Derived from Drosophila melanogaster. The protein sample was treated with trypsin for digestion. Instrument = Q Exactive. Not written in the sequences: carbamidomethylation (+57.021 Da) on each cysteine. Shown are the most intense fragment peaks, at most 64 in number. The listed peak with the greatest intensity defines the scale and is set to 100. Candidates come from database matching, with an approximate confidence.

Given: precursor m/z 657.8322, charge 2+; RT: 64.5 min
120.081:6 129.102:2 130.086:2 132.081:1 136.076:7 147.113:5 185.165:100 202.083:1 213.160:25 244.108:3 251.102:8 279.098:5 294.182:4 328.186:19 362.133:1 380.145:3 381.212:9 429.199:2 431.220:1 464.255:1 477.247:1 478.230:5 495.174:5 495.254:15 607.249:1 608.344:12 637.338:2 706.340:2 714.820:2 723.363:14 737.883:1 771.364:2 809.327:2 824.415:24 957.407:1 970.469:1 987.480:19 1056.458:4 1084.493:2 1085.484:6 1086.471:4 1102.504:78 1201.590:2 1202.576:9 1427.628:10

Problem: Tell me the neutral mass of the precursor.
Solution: 1313.650 Da, which is the difference m/z − 1.00728 multiplied by 2.

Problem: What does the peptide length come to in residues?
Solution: A total of 11 residues.

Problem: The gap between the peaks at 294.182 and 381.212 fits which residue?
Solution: Taking the difference yields 87.030, in agreement with serine (S), residue mass 87.032.

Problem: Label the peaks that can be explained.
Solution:
185.165: a2
1102.504: y9
213.160: b2
824.415: y7
328.186: b3
987.480: y8
495.254: y4
723.363: y6
608.344: y5
381.212: y3
251.102: int(DY-CO)
136.076: immonium Y
120.081: immonium F
1085.484: y9-NH3
495.174: int(DYTD)
279.098: int(DY)
478.230: y4-NH3
147.113: y1
294.182: y2
380.145: int(DYT)
129.102: y1-H2O
706.340: y6-NH3
1084.493: y9-H2O
130.086: y1-NH3
202.083: int(NS)
477.247: y4-H2O
362.133: int(DYT-H2O)

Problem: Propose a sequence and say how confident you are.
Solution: LVDYTDINSFK, 99%

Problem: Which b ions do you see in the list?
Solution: b2 and b3.